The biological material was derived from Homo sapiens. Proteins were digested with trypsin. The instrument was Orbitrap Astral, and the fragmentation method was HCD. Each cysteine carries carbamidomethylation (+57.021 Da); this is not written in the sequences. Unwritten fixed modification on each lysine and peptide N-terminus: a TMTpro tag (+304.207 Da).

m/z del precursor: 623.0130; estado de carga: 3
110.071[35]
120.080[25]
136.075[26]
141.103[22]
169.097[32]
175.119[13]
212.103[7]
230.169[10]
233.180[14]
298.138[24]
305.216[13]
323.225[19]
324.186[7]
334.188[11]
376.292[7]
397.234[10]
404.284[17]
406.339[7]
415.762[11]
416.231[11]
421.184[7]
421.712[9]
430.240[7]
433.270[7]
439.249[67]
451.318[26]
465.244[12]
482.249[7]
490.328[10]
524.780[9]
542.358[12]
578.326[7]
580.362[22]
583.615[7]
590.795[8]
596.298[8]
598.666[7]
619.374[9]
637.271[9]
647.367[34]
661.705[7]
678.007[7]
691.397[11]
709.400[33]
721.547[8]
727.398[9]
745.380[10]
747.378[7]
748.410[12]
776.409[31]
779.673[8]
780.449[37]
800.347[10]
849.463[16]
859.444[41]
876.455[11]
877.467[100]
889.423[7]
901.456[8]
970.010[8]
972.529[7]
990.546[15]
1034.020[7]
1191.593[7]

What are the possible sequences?
VNEETLPAEEK
Confidence in the match: secure

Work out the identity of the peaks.
b5+: 877.467
y5++: 439.249
b5-H2O+: 859.444
y4+: 780.449
b3+: 647.367
y3+: 709.400
PA internal: 169.097
b4+: 776.409
y1+: 451.318
PAE internal: 298.138
PA-CO internal: 141.103
y2+: 580.362
b1+: 404.284
a5+: 849.463
b6+: 990.546
intact tag: 305.216
a4+: 748.410
y3-H2O+: 691.397
a2+: 490.328
a3+: 619.374
y5-H2O++: 430.240
b6-H2O+: 972.529
a1+: 376.292

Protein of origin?
Nesprin-1 (SYNE1, Q8NF91), residues 4804 to 4814.